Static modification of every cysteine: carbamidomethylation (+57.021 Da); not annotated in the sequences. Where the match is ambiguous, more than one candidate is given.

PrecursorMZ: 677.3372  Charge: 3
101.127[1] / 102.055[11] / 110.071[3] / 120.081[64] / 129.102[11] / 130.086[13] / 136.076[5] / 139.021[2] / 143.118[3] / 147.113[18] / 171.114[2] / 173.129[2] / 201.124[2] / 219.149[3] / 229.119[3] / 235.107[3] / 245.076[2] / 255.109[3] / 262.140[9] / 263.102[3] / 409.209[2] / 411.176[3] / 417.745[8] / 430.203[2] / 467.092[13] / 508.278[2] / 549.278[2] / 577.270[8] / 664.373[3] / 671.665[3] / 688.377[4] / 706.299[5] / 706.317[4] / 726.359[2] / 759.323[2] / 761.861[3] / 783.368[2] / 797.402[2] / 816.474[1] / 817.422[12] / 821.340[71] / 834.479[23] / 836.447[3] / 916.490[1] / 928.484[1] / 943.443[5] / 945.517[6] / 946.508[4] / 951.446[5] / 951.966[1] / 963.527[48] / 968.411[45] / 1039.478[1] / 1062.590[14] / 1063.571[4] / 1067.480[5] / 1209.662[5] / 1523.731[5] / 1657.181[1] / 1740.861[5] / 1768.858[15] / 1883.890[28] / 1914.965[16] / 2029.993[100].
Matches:
#1 DRGTFEDFVEGLRVFDK 99%
Error: -0.4 ppm | Explained intensity: 87% | Bond coverage: 13 of 16 | Protein: Atrial myosin light chain (myl13, Q7ZUB0) | Protein positions: 117-133 | Protein's organism: Danio rerio | Observed mass: 2028.990 Da | Residues whose order the peaks leave open: R2-T4, G11-L12
Peak assignments:
102.055  E immonium
120.081  F immonium
129.102  y1-H2O
130.086  y1-NH3
143.118  int GL-CO
147.113  y1
171.114  int GL
201.124  int VE-CO
229.119  int VE
235.107  int DF-CO
245.076  int ED
255.109  b2-NH3
262.140  y2
263.102  int DF
409.209  y3
411.176  b7^2
417.745  y7^2
430.203  b4
508.278  y4
549.278  a5
577.270  b5
664.373  y5
671.665  precursor-NH3^3
706.317  b6
761.861  b13^2
816.474  y7-H2O
821.340  b7
834.479  y7
945.517  y8-H2O
946.508  y8-NH3
963.527  y8
968.411  b8
1039.478  a9
1062.590  y9
1067.480  b9
1209.662  y10
1740.861  y15-H2O
1768.858  b15
1883.890  b16
1914.965  y16
2029.993  precursor

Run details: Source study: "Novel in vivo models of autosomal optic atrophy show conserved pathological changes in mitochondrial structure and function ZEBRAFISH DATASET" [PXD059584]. The sample was obtained from Danio rerio. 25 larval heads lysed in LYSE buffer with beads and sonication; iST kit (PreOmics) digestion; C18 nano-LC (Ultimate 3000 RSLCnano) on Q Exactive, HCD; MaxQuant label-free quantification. Sample details: material: larval heads. The protease here was trypsin. Data acquired on Q Exactive. The peak lists were processed by MaxQuant, which moves fragments of known charge to their 1+ m/z.